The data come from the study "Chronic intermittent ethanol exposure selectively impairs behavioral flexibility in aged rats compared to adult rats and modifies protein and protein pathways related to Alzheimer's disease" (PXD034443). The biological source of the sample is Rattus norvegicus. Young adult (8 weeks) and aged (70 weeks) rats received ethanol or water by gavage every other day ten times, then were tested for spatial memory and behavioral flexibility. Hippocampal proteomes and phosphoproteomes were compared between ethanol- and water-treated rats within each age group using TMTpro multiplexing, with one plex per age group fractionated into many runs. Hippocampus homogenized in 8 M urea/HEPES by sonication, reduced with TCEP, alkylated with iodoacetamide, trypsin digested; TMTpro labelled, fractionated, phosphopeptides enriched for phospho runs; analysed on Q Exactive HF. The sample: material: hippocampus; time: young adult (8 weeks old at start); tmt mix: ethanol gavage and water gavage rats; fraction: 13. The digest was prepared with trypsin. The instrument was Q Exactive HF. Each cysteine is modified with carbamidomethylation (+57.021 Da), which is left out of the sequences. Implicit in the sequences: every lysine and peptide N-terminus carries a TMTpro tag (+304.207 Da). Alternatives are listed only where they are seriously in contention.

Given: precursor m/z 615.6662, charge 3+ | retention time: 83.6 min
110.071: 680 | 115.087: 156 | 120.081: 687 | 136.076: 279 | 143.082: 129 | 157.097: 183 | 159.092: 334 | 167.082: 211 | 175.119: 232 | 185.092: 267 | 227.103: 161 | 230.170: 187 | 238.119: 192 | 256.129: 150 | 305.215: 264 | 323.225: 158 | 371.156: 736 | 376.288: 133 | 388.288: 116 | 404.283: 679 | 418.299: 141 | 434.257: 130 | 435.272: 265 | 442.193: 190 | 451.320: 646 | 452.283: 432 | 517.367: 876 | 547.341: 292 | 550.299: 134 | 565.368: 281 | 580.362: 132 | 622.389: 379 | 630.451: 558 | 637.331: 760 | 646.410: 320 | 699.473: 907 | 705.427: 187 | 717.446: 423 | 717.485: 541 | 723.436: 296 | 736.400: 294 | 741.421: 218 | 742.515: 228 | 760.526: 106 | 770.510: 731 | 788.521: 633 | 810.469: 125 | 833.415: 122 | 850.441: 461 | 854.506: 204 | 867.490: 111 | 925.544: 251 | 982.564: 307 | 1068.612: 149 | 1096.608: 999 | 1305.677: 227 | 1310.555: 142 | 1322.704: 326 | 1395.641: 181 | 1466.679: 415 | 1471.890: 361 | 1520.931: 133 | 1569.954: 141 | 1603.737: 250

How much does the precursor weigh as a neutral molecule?
A neutral mass of 1843.977 Da follows from (m/z − 1.00728) × 3.

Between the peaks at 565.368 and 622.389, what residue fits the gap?
A gap of 57.021 fits glycine (G), residue mass 57.021.

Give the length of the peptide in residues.
14 residues.

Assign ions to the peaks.
y5 at 637.33, Imm-F at 120.08, y7 at 850.44, b1 at 452.28, b3 at 622.39, b4 at 723.44, y6 at 736.40, b2 at 565.37, y3 at 435.27, tag ion at 305.22, y1 at 175.12, b4-H2O at 705.43, y4 at 550.30, b5 at 810.47, y7-NH3 at 833.42, b6 at 867.49

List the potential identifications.
FLGTSGQNVSDIFR
Estimated confidence: 0.99

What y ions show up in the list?
y1, y3, y4, y5, y6 and y7.

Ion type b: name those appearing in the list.
b1, b2, b3, b4, b5 and b6.

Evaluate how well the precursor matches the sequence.
Error in ppm: +0.8 (calculated m/z 615.6657).